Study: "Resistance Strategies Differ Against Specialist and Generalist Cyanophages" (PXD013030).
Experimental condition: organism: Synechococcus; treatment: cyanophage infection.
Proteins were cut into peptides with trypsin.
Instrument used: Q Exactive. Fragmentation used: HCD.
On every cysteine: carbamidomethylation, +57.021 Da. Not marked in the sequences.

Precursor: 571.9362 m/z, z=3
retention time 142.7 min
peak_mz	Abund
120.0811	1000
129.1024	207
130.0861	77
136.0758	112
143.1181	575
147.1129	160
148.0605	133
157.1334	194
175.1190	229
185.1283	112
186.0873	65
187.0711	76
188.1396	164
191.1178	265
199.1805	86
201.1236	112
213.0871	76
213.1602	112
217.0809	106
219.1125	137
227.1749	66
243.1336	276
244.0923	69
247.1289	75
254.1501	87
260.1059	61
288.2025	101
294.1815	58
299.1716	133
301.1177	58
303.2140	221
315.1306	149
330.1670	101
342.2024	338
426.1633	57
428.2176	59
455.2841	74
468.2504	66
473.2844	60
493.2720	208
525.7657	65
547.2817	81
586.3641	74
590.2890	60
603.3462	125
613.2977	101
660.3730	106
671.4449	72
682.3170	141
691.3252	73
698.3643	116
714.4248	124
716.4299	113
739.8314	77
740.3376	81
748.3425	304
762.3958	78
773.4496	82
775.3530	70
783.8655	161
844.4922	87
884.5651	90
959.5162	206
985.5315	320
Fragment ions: {"120.0811": "immonium F", "129.1024": "y1-H2O", "130.0861": "y1-NH3", "147.1129": "y1", "191.1178": "a2", "219.1125": "b2", "294.1815": "y2", "468.2504": "y8 2+", "525.7657": "y9 2+", "590.2890": "y10 2+", "682.3170": "y11-H2O 2+", "691.3252": "y11 2+", "739.8314": "y12-NH3 2+", "740.3376": "y12-NH3 2+ iso1", "748.3425": "y12 2+", "783.8655": "y13 2+"}
Leading candidate: FANW(+15.99)EDGDRIEAFK
Certainty: very likely, 90%
Also possible: none in contention
Elemental formula: C77H108N20O25 | Theoretical neutral mass: 1712.7794 Da | Share of listed intensity explained: 32% | Observed mass: 1712.787 Da